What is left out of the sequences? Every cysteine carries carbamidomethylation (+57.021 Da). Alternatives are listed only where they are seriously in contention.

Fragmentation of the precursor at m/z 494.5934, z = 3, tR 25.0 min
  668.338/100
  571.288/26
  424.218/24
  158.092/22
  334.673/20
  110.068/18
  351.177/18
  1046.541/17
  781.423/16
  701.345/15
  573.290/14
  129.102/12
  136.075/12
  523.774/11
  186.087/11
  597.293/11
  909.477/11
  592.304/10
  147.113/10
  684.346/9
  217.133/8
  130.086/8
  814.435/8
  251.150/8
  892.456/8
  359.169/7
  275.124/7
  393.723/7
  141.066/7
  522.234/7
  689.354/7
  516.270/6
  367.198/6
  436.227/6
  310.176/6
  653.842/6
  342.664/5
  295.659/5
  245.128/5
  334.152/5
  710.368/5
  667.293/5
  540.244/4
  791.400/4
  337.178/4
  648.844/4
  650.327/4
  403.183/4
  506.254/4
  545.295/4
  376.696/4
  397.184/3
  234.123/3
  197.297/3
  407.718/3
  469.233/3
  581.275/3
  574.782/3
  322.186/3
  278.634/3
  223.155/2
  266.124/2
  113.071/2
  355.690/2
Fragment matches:
147.113  y_1
310.176  y_2
367.198  y_3
424.218  y_4
571.288  y_5
668.338  y_6
334.673  y_6++
781.423  y_7
909.477  y_8
1046.541  y_9
523.774  y_9++
592.304  y_10++
648.844  y_11++
186.087  b_2
436.227  b_4
573.290  b_5
701.345  b_6
351.177  b_6++
814.435  b_7
407.718  b_7++
129.102  y_1-H2O
130.086  y_1-NH3
892.456  y_8-NH3
278.634  b_5-NH3++
342.664  b_6-NH3++
158.092  a_2
545.295  a_5
217.133  int(PF-CO)
223.155  int(LH-CO)
245.128  int(PF)
251.150  int(LH)
266.124  int(HQ)
275.124  int(HH)
322.186  int(ALH)
359.169  int(PFGG)
403.183  int(HHQ)
516.270  int(LHHQ)
522.234  int(PFGGY)
136.075  Imm-Y
Putative peptide: NALHHQLPFGGYK [almost certain, 99%]
Modified residues: none | Chemical formula: C69H100N20O17 | Precursor mass error: +0.6 ppm | Share of listed intensity explained: 78% | Bonds covered: 11 of 12 | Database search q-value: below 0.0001 | Species: Sordaria macrospora | Specificity: one end was not made by the enzyme

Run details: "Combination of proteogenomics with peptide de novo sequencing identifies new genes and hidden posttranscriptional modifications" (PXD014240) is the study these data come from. The sample was prepared from Sordaria macrospora. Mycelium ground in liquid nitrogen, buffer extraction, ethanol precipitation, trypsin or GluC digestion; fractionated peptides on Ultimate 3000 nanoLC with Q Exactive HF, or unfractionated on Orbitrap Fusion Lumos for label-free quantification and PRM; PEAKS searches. The sample: strain: R19027 (wild type); genotype: wild type; genome: PRJNA391581; material: mycelium; time: 7 days; medium: BMM liquid medium; method: trypsin digestion, pH 8. Digestion was done with trypsin.